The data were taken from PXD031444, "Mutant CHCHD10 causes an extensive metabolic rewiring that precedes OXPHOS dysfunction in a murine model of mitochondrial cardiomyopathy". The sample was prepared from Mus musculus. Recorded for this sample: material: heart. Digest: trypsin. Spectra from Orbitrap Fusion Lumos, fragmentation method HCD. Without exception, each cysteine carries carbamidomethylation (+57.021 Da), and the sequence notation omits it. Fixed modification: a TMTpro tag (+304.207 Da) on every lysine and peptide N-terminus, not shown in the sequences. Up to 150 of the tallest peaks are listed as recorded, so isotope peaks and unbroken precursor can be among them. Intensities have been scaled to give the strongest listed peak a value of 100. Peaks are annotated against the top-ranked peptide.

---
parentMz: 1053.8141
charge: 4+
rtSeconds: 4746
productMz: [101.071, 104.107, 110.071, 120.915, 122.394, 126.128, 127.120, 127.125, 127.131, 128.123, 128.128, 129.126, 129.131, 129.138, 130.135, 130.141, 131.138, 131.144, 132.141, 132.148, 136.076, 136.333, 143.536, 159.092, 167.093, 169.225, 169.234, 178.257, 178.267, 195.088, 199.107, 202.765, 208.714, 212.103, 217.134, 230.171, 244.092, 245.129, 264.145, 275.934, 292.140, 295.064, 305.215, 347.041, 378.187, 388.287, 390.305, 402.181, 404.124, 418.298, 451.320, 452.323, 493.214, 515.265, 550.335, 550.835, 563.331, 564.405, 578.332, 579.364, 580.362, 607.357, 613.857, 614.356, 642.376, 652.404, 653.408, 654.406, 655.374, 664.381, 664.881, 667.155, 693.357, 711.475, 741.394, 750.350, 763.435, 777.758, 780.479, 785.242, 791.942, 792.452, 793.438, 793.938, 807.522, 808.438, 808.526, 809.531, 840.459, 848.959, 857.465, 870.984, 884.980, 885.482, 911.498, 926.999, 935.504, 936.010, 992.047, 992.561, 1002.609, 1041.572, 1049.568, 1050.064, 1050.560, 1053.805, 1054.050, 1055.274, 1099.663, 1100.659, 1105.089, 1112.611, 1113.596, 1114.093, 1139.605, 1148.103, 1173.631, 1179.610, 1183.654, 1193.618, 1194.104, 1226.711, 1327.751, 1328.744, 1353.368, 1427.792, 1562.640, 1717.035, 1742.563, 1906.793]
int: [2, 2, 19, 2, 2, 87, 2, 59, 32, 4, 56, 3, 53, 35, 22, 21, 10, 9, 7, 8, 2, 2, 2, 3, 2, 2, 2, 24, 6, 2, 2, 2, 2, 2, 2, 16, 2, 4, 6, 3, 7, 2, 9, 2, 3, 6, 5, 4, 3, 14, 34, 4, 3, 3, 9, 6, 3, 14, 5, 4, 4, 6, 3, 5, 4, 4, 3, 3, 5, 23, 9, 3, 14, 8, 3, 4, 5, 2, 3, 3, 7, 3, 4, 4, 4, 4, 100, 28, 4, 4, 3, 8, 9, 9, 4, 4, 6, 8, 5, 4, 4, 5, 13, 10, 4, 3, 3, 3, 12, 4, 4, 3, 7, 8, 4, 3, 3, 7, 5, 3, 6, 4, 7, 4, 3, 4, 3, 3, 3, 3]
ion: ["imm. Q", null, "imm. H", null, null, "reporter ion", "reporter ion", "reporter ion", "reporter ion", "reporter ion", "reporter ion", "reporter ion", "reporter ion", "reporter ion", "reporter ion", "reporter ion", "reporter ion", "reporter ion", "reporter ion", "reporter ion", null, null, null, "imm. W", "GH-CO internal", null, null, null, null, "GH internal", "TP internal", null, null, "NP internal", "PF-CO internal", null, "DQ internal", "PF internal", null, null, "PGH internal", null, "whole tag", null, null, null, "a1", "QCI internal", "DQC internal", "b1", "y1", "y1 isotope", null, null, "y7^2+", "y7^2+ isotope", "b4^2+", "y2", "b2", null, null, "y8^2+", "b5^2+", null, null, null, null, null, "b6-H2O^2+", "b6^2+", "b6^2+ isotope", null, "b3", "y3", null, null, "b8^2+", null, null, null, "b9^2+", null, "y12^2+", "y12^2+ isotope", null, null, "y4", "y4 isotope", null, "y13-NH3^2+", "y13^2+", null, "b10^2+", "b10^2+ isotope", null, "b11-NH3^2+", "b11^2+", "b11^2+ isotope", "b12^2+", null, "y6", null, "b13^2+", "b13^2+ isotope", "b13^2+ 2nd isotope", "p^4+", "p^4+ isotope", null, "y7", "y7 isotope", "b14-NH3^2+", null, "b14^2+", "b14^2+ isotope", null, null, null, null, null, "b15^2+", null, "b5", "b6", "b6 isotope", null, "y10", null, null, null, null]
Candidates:
1. LCDKTTPTGWTLDQCIQTGVDNPGHPFIK [fairly high, 90%]
Modifications: only the fixed ones | Formula: C168[13C]21H298N42[15N]6O55S2 | Protein match: Creatine kinase U-type, mitochondrial (Ckmt1, P30275) | Protein positions: 76-104 | Protein's organism: Mus musculus | Order taken from the database: P7-T8, T18-G19, V20-D21, G24-H25